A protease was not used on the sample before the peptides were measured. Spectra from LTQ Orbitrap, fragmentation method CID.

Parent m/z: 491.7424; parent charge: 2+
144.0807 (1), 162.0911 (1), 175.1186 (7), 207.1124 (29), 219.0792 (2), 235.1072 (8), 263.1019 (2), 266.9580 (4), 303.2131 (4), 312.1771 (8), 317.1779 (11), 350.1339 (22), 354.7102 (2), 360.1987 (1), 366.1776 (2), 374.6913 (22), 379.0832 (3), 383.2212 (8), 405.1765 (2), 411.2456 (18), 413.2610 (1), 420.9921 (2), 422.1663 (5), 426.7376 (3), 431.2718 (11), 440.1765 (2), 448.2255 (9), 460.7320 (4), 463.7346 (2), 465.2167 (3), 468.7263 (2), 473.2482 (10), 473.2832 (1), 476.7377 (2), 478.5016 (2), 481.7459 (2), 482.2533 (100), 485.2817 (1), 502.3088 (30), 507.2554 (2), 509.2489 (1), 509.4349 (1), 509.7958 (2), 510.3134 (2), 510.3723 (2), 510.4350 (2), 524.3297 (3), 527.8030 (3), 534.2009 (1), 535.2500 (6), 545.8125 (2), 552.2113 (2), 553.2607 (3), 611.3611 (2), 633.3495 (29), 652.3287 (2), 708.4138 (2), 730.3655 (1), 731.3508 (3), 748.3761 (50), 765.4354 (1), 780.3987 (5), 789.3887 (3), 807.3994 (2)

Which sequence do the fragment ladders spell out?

Precursor at m/z 491.7424 and 2+, hence neutral mass 981.470 Da.

Starting from water plus a proton (19.018), the y series reads from the C-terminus:
y1 175.1186: +156.1008 = R
y2 303.2131: +128.0945 = K
y3 431.2718: +128.0587 = Q
y4 502.3088: +71.0370 = A
y5 633.3495: +131.0407 = M
y6 748.3761: +115.0266 = D
From the last y ion to the whole peptide (MH+): 234.10 = a gap that may be A + Y, or F + S, or H + P (this step gives no order)

Reading from the N-terminal end, the b series starts at a proton (1.007):
b2 235.1072: +234.0999 = a gap that may be A + Y, or F + S, or H + P (this step gives no order)
b3 350.1339: +115.0267 = D
b5 552.2113: +202.0774 = a gap that may be A + M, or C + V, or D + S, or T + T (this step gives no order)
Step from the last b ion to MH+ less water: 412.26 = residues not identified by this step

These steps get as far as <gap 234.0999>DMAQKR, leaving the gaps open.

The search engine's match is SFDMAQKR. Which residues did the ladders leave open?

SF accounts for the 234.0999 gap (calc. 234.100).
Total: 981.470 Da calculated, 981.470 Da from the precursor.

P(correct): 99%
Assignments: 175.1186 y1, 207.1124 a2, 235.1072 b2, 263.1019 internal FD, 303.2131 y2, 317.1779 y5(2+), 350.1339 b3, 366.1776 y6-NH3(2+), 374.6913 y6(2+), 413.2610 y3-H2O, 431.2718 y3, 448.2255 y7(2+), 485.2817 y4-NH3, 502.3088 y4, 534.2009 b5-H2O, 552.2113 b5, 633.3495 y5, 730.3655 y6-H2O, 731.3508 y6-NH3, 748.3761 y6
Likely co-fragmented peptide: ESGPSIVHR, charge 2, m/z 491.26; its peaks: 312.1771 y2, 411.2456 y3, 524.3297 y4, 611.3611 y5, 708.4138 y6, 765.4354 y7, 807.3994 b8